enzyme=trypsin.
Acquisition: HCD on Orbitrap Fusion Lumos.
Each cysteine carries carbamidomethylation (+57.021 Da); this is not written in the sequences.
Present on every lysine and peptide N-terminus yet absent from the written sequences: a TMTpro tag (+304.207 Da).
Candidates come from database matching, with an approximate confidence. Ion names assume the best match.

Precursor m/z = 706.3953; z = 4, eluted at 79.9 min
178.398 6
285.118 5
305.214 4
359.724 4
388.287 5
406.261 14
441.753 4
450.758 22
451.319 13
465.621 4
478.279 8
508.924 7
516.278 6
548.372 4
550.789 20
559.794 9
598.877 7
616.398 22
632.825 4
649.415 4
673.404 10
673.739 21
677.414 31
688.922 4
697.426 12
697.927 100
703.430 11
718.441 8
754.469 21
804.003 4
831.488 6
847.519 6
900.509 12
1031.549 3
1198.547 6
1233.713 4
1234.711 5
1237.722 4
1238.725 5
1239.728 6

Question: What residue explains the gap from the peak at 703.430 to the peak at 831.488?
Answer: Measured gap 128.058 versus residue mass 128.059: a match to glutamine (Q).

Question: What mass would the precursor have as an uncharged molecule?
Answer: Mass (neutral) 2821.552 Da, computed as (m/z − 1.00728) × 4.

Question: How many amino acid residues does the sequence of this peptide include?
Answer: 17 amino acid residues.

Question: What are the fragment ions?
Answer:
ion	m/z
y1	451.319
y3	677.414
y5++	598.877
y7++	697.927
y7+++	465.621
y8++	754.469
y9++	804.003
y10++	847.519
b1	406.261
b3	616.398
b4	703.430
b5	831.488
y7-H2O++	688.922
b6-H3PO4	900.509
b7-H3PO4	1031.549
b8-H2O	1198.547
internal PTSK	718.441
cleaved tag	305.214

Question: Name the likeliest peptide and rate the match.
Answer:
1) TPLSQS[+79.9663]MSVLPTSKPEK (99%)

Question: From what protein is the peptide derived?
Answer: Rab11 family-interacting protein 1 (RAB11FIP1, Q6WKZ4), residues 229 to 245.

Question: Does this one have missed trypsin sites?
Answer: There are none.